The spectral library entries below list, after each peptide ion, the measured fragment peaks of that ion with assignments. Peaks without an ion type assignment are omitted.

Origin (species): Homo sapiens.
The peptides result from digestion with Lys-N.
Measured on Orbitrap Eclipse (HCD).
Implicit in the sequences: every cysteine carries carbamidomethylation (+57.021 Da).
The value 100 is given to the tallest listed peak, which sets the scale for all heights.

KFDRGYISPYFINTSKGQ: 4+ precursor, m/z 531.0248
120.081 100 immonium F
136.076 37 immonium Y
147.077 8 y1
332.196 13 y3
419.225 17 y4
484.252 22 b8^2
520.273 22 y5
532.780 29 b9^2
614.306 37 b10^2
616.304 15 y6-H2O
617.294 19 y6-NH3
634.317 34 y6
687.847 14 b11^2
688.349 18 b11^2 isotope
967.496 10 b8
1227.610 13 b10
Confidence: very high